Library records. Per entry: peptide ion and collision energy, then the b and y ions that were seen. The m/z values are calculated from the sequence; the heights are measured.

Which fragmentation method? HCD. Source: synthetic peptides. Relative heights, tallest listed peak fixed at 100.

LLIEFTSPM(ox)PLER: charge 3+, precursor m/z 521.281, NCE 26
175.119 : 16 <y1+>
227.175 : 100 <b2+>
257.653 : 10 <y4++>
304.162 : 4 <y2+>
340.259 : 8 <b3+>
379.697 : 20 <y6++>
514.298 : 85 <y4+>
661.334 : 10 <y5+>
668.334 : 5 <y11++>
758.387 : 9 <y6+>
946.466 : 6 <y8+>
1093.535 : 6 <y9+>

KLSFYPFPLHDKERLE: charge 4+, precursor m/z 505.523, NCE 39
148.060 : 44 <y1+>
242.186 : 6 <b2+>
261.145 : 15 <y2+>
329.218 : 4 <b3+>
417.246 : 9 <y3+>
460.914 : 5 <y11+++>
463.738 : 75 <y7++>
476.287 : 36 <b4+>
520.280 : 27 <y8++>
546.288 : 8 <y4+>
568.807 : 100 <y9++>
639.350 : 42 <b5+>
642.341 : 25 <y10++>
674.383 : 30 <y5+>
690.867 : 11 <y11++>
737.398 : 3 <b12++>
789.410 : 43 <y6+>
926.469 : 29 <y7+>
1039.553 : 10 <y8+>
1136.606 : 13 <y9+>

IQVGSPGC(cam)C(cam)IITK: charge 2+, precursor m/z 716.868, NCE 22
147.113 : 2 <y1+>
242.150 : 94 <b2+>
248.160 : 8 <y2+>
341.218 : 30 <b3+>
361.245 : 5 <y3+>
398.240 : 8 <b4+>
474.329 : 1 <y4+>
474.736 : 8 <y8++>
485.272 : 22 <b5+>
518.252 : 2 <y9++>
582.325 : 1 <b6+>
596.297 : 33 <y11++>
634.359 : 3 <y5+>
660.326 : 16 <y12++>
794.390 : 2 <y6+>
799.377 : 1 <b8+>
851.411 : 4 <y7+>
948.464 : 84 <y8+>
1035.496 : 17 <y9+>
1072.491 : 3 <b10+>
1092.518 : 70 <y10+>
1185.575 : 6 <b11+>
1191.586 : 100 <y11+>
1286.623 : 2 <b12+>

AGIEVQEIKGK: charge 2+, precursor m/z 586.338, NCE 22
147.113 : 6 <y1+>
204.134 : 64 <y2+>
242.150 : 33 <b3+>
332.229 : 40 <y3+>
371.193 : 67 <b4+>
445.313 : 29 <y4+>
465.766 : 55 <y8++>
470.261 : 36 <b5+>
522.308 : 81 <y9++>
550.819 : 61 <y10++>
574.356 : 41 <y5+>
598.320 : 16 <b6+>
702.414 : 100 <y6+>
727.362 : 29 <b7+>
801.483 : 97 <y7+>
840.446 : 35 <b8+>
930.525 : 95 <y8+>
968.541 : 15 <b9+>
1025.563 : 7 <b10+>

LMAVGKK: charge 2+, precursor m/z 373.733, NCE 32
147.113 : 29 <y1+>
245.132 : 20 <b2+>
275.208 : 13 <y2+>
316.169 : 5 <b3+>
332.229 : 36 <y3+>
431.298 : 24 <y4+>
502.335 : 100 <y5+>
633.375 : 50 <y6+>

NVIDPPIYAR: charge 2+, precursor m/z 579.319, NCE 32
175.119 : 5 <y1+>
214.119 : 27 <b2+>
246.156 : 1 <y2+>
310.182 : 3 <y5++>
327.203 : 5 <b3+>
358.708 : 16 <y6++>
409.219 : 1 <y3+>
442.230 : 1 <b4+>
522.298 : 1 <y9++>
522.303 : 1 <y4+>
539.282 : 1 <b5+>
619.356 : 6 <y5+>
716.409 : 100 <y6+>
831.436 : 8 <y7+>
944.520 : 7 <y8+>

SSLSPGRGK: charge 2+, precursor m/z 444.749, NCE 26
147.113 : 18 <y1+>
175.071 : 14 <b2+>
257.658 : 14 <y5++>
288.155 : 9 <b3+>
301.174 : 11 <y6++>
357.716 : 17 <y7++>
375.187 : 15 <b4+>
401.233 : 14 <y8++>
417.257 : 8 <y4+>
514.310 : 100 <y5+>
601.342 : 69 <y6+>
714.426 : 26 <y7+>

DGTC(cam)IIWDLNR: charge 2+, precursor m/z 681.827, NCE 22
173.056 : 1 <b2+>
175.119 : 5 <y1+>
274.103 : 9 <b3+>
289.162 : 12 <y2+>
402.246 : 10 <y3+>
434.134 : 17 <b4+>
517.273 : 35 <y4+>
545.279 : 20 <y8++>
547.218 : 37 <b5+>
595.803 : 9 <y9++>
660.302 : 28 <b6+>
703.352 : 100 <y5+>
816.436 : 94 <y6+>
846.381 : 9 <b7+>
929.520 : 26 <y7+>
961.408 : 3 <b8+>
1074.492 : 3 <b9+>
1089.551 : 13 <y8+>
1188.535 : 1 <b10+>

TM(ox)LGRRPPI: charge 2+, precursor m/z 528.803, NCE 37
132.102 : 1 <y1+>
229.155 : 49 <y2+>
249.090 : 28 <b2+>
326.207 : 100 <y3+>
348.219 : 11 <y6++>
362.174 : 3 <b3+>
366.203 : 5 <b6++>
404.761 : 29 <y7++>
463.255 : 3 <b8++>
478.279 : 2 <y8++>
482.309 : 19 <y4+>
695.431 : 7 <y6+>
731.398 : 4 <b6+>
808.515 : 2 <y7+>

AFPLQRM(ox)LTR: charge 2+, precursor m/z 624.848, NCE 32
175.119 : 100 <y1+>
219.113 : 31 <b2+>
276.167 : 9 <y2+>
316.166 : 12 <b3+>
389.251 : 11 <y3+>
429.250 : 6 <b4+>
467.269 : 4 <y7++>
515.795 : 34 <y8++>
589.329 : 7 <y9++>
713.409 : 7 <b6+>
1030.583 : 9 <y8+>
1074.576 : 14 <b9+>

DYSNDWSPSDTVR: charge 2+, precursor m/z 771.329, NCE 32
175.119 : 12 <y1+>
274.187 : 4 <y2+>
279.098 : 19 <b2+>
337.677 : 1 <y6++>
366.130 : 6 <b3+>
375.235 : 21 <y3+>
480.173 : 3 <b4+>
490.262 : 3 <y4+>
577.294 : 5 <y5+>
595.199 : 6 <b5+>
674.347 : 100 <y6+>
761.379 : 93 <y7+>
781.279 : 3 <b6+>
868.311 : 1 <b7+>
947.458 : 53 <y8+>
1062.485 : 24 <y9+>
1176.528 : 15 <y10+>
1263.560 : 14 <y11+>

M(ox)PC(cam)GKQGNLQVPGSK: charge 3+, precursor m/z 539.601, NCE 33
147.113 : 12 <y1+>
194.613 : 3 <y4++>
234.145 : 7 <y2+>
245.095 : 4 <b2+>
291.166 : 7 <y3+>
364.719 : 2 <y7++>
388.219 : 100 <y4+>
405.126 : 3 <b3+>
445.186 : 2 <b8++>
462.148 : 1 <b4+>
487.287 : 25 <y5+>
501.728 : 2 <b9++>
514.280 : 1 <y10++>
565.758 : 3 <b10++>
578.328 : 2 <y11++>
590.242 : 1 <b5+>
606.838 : 8 <y12++>
615.346 : 19 <y6+>
686.854 : 12 <y13++>
718.301 : 1 <b6+>
728.430 : 9 <y7+>
735.380 : 12 <y14++>
775.323 : 2 <b7+>
842.473 : 2 <y8+>
889.365 : 2 <b8+>
899.495 : 7 <y9+>
1027.553 : 2 <y10+>

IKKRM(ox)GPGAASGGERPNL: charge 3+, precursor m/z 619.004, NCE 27
242.186 : 17 <b2+>
343.198 : 6 <y3+>
415.212 : 7 <y8++>
442.760 : 12 <b8++>
478.279 : 40 <b9++>
513.797 : 93 <b10++>
557.313 : 47 <b11++>
563.286 : 7 <y12++>
585.824 : 10 <b12++>
614.335 : 22 <b13++>
685.363 : 27 <y6+>
742.384 : 88 <y7+>
743.365 : 46 <y15++>
807.412 : 100 <y16++>
829.416 : 93 <y8+>
871.460 : 7 <y17++>
900.453 : 39 <y9+>
955.551 : 9 <b9+>
1028.512 : 7 <y11+>

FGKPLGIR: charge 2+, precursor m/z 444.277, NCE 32
175.119 : 5 <y1+>
205.097 : 2 <b2+>
272.168 : 1 <b5++>
278.184 : 7 <y5++>
288.203 : 1 <y2+>
333.192 : 2 <b3+>
342.232 : 4 <y6++>
345.224 : 4 <y3+>
370.742 : 2 <y7++>
430.245 : 1 <b4+>
458.309 : 5 <y4+>
543.329 : 1 <b5+>
555.361 : 100 <y5+>
600.350 : 1 <b6+>
683.456 : 3 <y6+>
713.434 : 1 <b7+>
740.478 : 8 <y7+>